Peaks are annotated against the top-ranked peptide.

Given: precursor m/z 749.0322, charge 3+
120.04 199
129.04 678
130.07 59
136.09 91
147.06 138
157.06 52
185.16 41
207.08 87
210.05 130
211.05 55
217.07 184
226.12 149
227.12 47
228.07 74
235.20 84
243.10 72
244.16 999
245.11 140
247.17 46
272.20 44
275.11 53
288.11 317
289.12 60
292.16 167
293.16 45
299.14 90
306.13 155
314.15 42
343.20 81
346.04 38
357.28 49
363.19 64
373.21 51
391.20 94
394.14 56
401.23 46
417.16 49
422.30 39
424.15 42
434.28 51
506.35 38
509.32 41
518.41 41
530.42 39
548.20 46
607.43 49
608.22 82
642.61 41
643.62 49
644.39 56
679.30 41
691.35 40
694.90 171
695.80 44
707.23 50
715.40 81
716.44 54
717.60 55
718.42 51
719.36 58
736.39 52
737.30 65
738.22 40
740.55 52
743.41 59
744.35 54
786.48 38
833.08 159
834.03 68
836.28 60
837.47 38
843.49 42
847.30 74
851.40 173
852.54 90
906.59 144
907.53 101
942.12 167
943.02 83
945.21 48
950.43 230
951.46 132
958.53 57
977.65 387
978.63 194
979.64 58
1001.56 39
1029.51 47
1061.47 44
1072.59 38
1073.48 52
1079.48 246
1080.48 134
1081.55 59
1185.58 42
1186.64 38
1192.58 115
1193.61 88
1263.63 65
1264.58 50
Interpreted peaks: 244.16 y2, 129.04 y1-H2O, 977.65 y19(2+), 120.04 imm F, 292.16 b2, 942.12 y18(2+), 833.08 y16(2+), 226.12 y2-H2O, 906.59 y17(2+), 147.06 y1, 136.09 imm Y, 715.40 y7, 363.19 b3, 958.53 y9, 275.11 b2-NH3, 434.28 b4, 357.28 y3, 417.16 b4-NH3, 1029.51 y10, 843.49 y8, 1001.56 b19(2+)
Best hit: YKAAFTECCQAADKAACLLPK
Confidence: firm, 99%
Molecular formula: C98H157N25O29S3
Precursor mass error: +0.3 ppm
Matched intensity: 39%
Backbone bonds with an ion: 11 of 20
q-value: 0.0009
Protein: Albumin (ALB, P02768)
Protein positions: 185-205
Protein's organism: Homo sapiens
Measured neutral mass: 2244.075 Da

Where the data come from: Sample from Homo sapiens. The peptides result from digestion with trypsin. The mass spectrometer used was Orbitrap Fusion Lumos, with HCD as the fragmentation method. Expect fragment mass errors of up to 0.5 m/z.